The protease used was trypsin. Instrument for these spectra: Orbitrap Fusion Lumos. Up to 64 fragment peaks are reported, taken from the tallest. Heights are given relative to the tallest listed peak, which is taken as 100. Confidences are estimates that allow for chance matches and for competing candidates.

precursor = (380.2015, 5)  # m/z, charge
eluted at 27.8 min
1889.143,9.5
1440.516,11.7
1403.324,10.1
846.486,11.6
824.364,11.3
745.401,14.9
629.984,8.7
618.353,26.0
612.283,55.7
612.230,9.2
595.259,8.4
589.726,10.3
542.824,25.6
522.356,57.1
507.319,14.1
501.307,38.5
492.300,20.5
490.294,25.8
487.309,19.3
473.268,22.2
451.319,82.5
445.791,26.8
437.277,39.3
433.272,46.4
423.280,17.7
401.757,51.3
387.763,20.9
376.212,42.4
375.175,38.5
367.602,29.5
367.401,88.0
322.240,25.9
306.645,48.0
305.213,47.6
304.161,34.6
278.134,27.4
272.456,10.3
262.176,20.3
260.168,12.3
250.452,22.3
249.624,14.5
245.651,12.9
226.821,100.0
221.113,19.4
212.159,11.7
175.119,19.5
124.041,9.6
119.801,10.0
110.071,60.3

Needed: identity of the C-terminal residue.
Arginine (R).

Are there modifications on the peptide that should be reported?
Yes. Modification entry: a TMTpro tag on the N-terminus and oxidation on M7.

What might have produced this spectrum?
(+304.21)-VRIEAQM(+15.99)HGGGHER [confident]

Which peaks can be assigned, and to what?
110.071 [Imm-H] | 175.119 [y(1)+] | 221.113 [y(3)++] | 249.624 [y(4)++] | 250.452 [y(7)+++] | 278.134 [y(5)++] | 304.161 [y(2)+] | 305.213 [cleaved tag] | 306.645 [y(6)++] | 367.401 [parent-CH4SO^5] | 367.602 [parent-CH4SO^5 isotope] | 375.175 [y(7)++] | 401.757 [b(4)++] | 437.277 [b(5)++] | 492.300 [b(6)-H2O++] | 501.307 [b(6)++] | 595.259 [y(6)-NH3+] | 612.283 [y(6)+]

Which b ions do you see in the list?
b4, b5 and b6.

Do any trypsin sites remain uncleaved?
Missed sites: 1, after R2.